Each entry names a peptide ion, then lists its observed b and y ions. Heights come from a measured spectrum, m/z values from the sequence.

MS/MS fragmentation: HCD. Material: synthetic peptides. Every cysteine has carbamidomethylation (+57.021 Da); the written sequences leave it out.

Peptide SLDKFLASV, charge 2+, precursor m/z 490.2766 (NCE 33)
118.086/72 y1+
201.123/46 b2+
205.118/100 y2+
276.155/6 y3+
316.150/9 b3+
444.245/9 b4+
536.308/4 y5+
591.314/26 b5+
664.403/4 y6+
704.398/22 b6+
775.435/27 b7+
779.430/30 y7+
862.467/12 b8+

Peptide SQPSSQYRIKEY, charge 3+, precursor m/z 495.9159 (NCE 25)
216.098/19 b2+
543.783/2 y8++
587.299/3 y9++
635.825/100 y10++

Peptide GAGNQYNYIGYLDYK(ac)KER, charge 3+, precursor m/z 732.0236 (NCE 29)
129.066/32 b2+
175.119/15 y1+
186.087/12 b3+
300.130/36 b4+
304.162/14 y2+
383.216/13 y5++
428.189/9 b5+
432.257/14 y3+
440.730/8 y6++
497.272/16 y7++
578.803/13 y8++
602.362/13 y4+
607.314/91 y9++
663.856/73 y10++
745.388/60 y11++
765.425/30 y5+
802.409/85 y12++
880.452/58 y6+
883.941/94 y13++
947.970/22 y14++
993.536/40 y7+
1004.992/9 y15++
1033.503/17 y16++
1156.600/19 y8+
1213.621/100 y9+
1326.705/26 y10+
1489.769/7 y11+

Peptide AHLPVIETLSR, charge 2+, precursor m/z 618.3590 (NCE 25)
209.103/48 b2+
322.187/78 b3+
457.769/2 y8++
476.283/1 y4+
514.311/6 y9++
582.840/3 y10++
605.325/2 y5+
718.409/2 y6+
817.478/2 y7+
914.531/100 y8+
1027.615/23 y9+

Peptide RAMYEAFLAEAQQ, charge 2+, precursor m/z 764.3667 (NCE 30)
147.076/100 y1+
228.146/2 b2+
275.135/39 y2+
346.172/21 y3+
359.186/4 b3+
361.668/4 b6++
435.202/25 b7++
475.215/6 y4+
491.744/46 b8++
522.249/5 b4+
527.263/31 b9++
546.252/7 y5+
591.784/7 b10++
627.303/1 b11++
651.292/16 b5+
659.336/4 y6+
722.329/28 b6+
869.397/60 b7+
982.482/51 b8+
1053.519/44 b9+
1182.561/61 b10+
1253.598/39 b11+
1381.657/28 b12+

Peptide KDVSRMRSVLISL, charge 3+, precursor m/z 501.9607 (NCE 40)
132.102/100 y1+
219.134/62 y2+
244.129/6 b2+
343.198/2 b3+
359.189/4 b6++
437.240/7 b7++
480.756/13 b8++
530.290/44 b9++
586.331/15 b5+
586.832/89 b10++
630.876/7 y11++
643.374/18 b11++
686.890/7 b12++
688.390/15 y12++
1059.573/2 b9+
1172.657/4 b10+

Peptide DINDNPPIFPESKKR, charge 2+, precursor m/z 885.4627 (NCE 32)
175.119/13 y1+
229.118/13 b2+
303.214/4 y2+
343.161/9 b3+
431.309/2 y3+
458.188/11 b4+
518.341/6 y4+
551.324/10 y9++
572.231/12 b5+
599.851/100 y10++
656.872/18 y11++
669.284/3 b6+
714.386/3 y12++
744.436/38 y6+
771.407/5 y13++
827.949/4 y14++
891.505/24 y7+
1004.589/5 y8+
1026.489/3 b9+
1101.641/47 y9+
1198.694/71 y10+
1312.737/9 y11+
1427.764/2 y12+

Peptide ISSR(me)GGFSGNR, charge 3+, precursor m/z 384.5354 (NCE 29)
175.119/2 y1+
346.183/2 y3+
433.215/3 y4+
476.241/15 y9++
519.757/100 y10++
694.327/4 y7+

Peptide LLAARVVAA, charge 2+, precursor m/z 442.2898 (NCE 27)
161.092/11 y2+
227.175/26 b2+
298.213/2 b3+
312.713/2 b6++
362.247/2 b7++
385.748/2 y8++
515.330/2 y5+
525.351/1 b5+
586.367/10 y6+
624.419/5 b6+
657.404/100 y7+
723.488/10 b7+
770.488/13 y8+
794.525/3 b8+

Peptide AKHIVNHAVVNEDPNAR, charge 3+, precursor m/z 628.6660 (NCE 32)
175.119/7 y1+
200.139/15 b2+
400.730/27 b7++
436.248/78 b8++
450.282/8 b4+
457.252/100 y4+
485.783/49 b9++
535.317/12 b10++
549.351/3 b5+
572.279/20 y5+
592.338/7 b11++
611.302/7 y11++
663.394/2 b6+
668.324/2 y12++
701.321/14 y6+
714.373/8 b13++
717.858/7 y13++
774.400/17 y14++
800.453/2 b7+
815.364/56 y7+
842.929/21 y15++
871.490/2 b8+
914.433/61 y8+
970.558/3 b9+
1013.501/31 y9+
1084.538/10 y10+

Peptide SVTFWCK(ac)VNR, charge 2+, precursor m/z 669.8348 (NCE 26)
175.119/7 y1+
187.108/31 b2+
288.155/28 b3+
289.162/22 y2+
388.230/11 y3+
435.224/8 b4+
452.727/37 y6++
526.261/19 y7++
558.336/18 y4+
576.785/41 y8++
621.303/5 b5+
718.366/74 y5+
781.334/1 b6+
904.446/100 y6+
951.439/1 b7+
1050.508/1 b8+
1051.514/41 y7+
1152.562/46 y8+

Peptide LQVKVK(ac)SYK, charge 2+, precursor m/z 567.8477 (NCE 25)
147.113/11 y1+
242.150/51 b2+
310.176/2 y2+
341.218/14 b3+
397.208/7 y3+
447.276/16 y7++
511.306/17 y8++
567.314/100 y4+
666.382/18 y5+
738.487/5 b6+
794.477/28 y6+
825.519/2 b7+
893.545/69 y7+
988.583/6 b8+

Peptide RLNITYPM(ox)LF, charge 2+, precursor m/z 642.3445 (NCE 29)
166.086/6 y1+
279.170/14 y2+
381.219/5 b6++
426.206/2 y3+
429.745/13 b7++
497.319/5 b4+
503.263/5 b8++
523.258/24 y4+
598.367/15 b5+
761.430/100 b6+
1005.519/49 b8+
1118.603/6 b9+

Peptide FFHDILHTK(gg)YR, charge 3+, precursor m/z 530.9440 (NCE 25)
175.119/6 y1+
295.144/9 b2+
338.182/3 y2+
341.188/4 y4++
409.717/9 y5++
432.203/9 b3+
455.732/7 b7++
506.256/3 b8++
522.801/5 y7++
547.230/4 b4+
580.320/35 y3+
648.844/100 y9++
660.314/4 b5+
681.368/25 y4+
722.378/17 y10++
773.398/6 b6+
818.427/15 y5+
931.511/3 y6+